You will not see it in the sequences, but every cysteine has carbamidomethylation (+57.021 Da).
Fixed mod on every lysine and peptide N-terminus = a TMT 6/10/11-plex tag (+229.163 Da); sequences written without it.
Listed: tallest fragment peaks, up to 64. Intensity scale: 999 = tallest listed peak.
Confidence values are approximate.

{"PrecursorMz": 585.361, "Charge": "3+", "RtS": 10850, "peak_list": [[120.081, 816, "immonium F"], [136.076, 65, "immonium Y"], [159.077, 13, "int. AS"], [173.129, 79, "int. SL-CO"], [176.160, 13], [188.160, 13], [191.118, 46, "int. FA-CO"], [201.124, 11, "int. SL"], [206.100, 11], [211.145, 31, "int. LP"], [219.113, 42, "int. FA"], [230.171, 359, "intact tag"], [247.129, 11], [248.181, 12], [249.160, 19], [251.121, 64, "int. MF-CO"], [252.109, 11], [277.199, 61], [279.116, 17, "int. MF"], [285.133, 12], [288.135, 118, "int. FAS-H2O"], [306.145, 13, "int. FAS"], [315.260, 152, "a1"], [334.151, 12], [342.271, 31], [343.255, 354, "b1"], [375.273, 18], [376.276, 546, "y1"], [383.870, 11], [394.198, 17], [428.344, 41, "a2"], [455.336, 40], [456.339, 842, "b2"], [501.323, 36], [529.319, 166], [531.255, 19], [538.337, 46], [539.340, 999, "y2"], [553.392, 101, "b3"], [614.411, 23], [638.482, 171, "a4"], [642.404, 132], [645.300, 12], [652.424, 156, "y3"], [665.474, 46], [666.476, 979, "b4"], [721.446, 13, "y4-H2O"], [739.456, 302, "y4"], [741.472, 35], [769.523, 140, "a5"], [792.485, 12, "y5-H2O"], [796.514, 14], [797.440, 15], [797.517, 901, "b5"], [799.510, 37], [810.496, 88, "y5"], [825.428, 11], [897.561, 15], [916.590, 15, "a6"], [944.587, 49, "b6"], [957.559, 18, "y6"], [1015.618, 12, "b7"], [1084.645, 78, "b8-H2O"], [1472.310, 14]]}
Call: ILPIMFASLYK
Reliability: secure
Next best: none in contention
PTMs: only the fixed ones
Formula: C80[13C]8H142N14[15N]2O18S
Monoisotopic mass: 1753.0618 Da
Matched intensity: 89%
Bonds covered: 10 of 10
Protein: Serine/threonine-protein phosphatase 2A 56 kDa regulatory subunit alpha isoform (PPP2R5A, Q15172)
Residues the ladder does not order: none

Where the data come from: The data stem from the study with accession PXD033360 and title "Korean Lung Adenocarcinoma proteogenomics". Sample species: Homo sapiens. Sample details: material: lung tissue; clinical group: never-smoker lung adenocarcinoma without EGFR or ALK alteration; extract: tryptic peptides, high-pH reversed-phase fraction, global proteome; fraction: 22. Protein cleavage by trypsin. Instrument = Q Exactive; fragmentation = HCD.